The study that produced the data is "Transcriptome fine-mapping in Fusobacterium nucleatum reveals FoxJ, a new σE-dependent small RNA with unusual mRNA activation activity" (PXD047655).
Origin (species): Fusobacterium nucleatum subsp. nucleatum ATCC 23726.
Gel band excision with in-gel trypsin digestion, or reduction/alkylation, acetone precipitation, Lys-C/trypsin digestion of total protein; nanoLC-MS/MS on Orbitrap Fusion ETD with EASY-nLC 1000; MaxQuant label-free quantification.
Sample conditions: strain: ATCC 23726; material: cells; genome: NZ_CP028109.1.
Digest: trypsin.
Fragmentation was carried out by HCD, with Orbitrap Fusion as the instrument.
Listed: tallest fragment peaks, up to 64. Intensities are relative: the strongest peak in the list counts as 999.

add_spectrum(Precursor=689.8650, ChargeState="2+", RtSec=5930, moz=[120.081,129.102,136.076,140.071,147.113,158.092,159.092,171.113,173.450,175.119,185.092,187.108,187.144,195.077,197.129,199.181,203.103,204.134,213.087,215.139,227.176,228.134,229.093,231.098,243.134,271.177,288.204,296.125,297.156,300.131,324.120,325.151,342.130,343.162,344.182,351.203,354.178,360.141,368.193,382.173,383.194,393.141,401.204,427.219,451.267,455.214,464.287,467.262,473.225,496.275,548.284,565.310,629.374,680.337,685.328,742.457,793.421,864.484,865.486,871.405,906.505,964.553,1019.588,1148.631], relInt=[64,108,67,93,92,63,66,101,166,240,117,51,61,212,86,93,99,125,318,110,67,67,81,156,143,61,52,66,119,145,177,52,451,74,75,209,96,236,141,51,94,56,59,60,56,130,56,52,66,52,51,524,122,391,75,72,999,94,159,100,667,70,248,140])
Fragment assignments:
m/z 136.076: Y immonium
m/z 158.092: y1-17
m/z 175.119: y1
m/z 199.181: int(LI-28)
m/z 203.103: a2
m/z 213.087: b2-18
m/z 215.139: int(EL-28)
m/z 227.176: int(LI)
m/z 231.098: b2
m/z 243.134: int(EL)
m/z 271.177: y2-17
m/z 288.204: y2
m/z 342.130: b3-18
m/z 343.162: int(LDN)
m/z 344.182: int(TEL)
m/z 360.141: b3
m/z 393.141: int(DNY)
m/z 451.267: y3
m/z 455.214: b4-18
m/z 473.225: b4
m/z 548.284: y4-17
m/z 565.310: y4
m/z 680.337: y5
m/z 793.421: y6
m/z 906.505: y7
m/z 1019.588: y8
m/z 1148.631: y9
Sequences that fit:
#1 ETELILDNYLR, probability 0.99
Monoisotopic mass: 1377.7140 Da | Matched intensity: 61% | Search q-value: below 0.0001 | From protein: FCD domain protein (HMPREF0397_1554, D5REB9) | Location: 160-170 | Protein's organism: Fusobacterium nucleatum | Neutral mass: 1377.715 Da | Residues the ladder does not order: E1-T2
Likely also present: IGGNAVADITIFGK [z=2] - y1 147.113, b2 171.113, y2 204.134, b3 228.134, y3 351.203, y4 464.287, y8 864.484